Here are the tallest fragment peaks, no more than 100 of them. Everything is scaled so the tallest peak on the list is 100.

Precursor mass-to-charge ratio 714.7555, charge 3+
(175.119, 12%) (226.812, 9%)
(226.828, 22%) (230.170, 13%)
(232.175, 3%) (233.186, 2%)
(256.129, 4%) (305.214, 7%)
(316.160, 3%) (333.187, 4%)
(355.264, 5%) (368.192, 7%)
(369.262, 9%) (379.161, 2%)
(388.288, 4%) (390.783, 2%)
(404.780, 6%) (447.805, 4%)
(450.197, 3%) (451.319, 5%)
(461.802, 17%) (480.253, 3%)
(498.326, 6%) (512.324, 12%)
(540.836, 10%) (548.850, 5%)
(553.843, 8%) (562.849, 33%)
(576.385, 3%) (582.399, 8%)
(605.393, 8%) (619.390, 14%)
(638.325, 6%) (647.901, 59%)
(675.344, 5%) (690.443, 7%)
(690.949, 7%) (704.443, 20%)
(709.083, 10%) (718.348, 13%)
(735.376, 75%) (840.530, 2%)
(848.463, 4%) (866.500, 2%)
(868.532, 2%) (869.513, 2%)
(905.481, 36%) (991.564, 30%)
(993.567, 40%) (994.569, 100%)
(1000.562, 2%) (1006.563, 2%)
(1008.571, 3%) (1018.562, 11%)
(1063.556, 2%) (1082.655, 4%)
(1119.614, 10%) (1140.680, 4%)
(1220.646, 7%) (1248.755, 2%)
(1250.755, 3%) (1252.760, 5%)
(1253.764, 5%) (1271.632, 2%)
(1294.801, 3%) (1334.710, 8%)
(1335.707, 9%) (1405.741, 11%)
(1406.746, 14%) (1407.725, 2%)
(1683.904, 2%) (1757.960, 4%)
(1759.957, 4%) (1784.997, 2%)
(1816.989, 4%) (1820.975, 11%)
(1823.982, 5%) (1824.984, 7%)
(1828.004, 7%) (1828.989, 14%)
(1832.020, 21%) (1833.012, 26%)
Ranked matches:
1) [TMTpro]-K[TMTpro]ANTTIGIPGTFSAR (confidence 0.99)
Mods: a TMTpro tag on the N-terminus and a TMTpro tag on K1
Molecular formula: C83[13C]14H162N22[15N]4O27
Theoretical neutral mass: 2141.2454 Da
Error: -0.3 ppm
Matched intensity: 48%
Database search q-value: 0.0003
Order not shown by the fragments: G10-T11, S13-A14
Labelled peaks: 735.376: y7 | 647.901: b7++ | 905.481: y9 | 562.849: b5++ | 704.443: b8++ | 461.802: b3++ | 619.390: b6++ | 1406.746: y14 M+1 | 718.348: y7-NH3 | 175.119: y1 | 512.324: b4++ | 1405.741: y14 | 1018.562: y10 | 709.083: p-NH3+++ | 1119.614: y11 | 369.262: b1++ | 1335.707: y13 M+1 | 1334.710: y13 | 553.843: b5-H2O++ | 305.214: whole tag | 368.192: y7++ | 404.780: b2++ | 638.325: y6 | 848.463: y8 | 256.129: int PGT | 333.187: y3 | 480.253: y4 | 316.160: y3-NH3 | 1294.801: b7 | 1000.562: y10-H2O

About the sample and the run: Protein digestion was performed with trypsin. These spectra were measured on Orbitrap Fusion Lumos.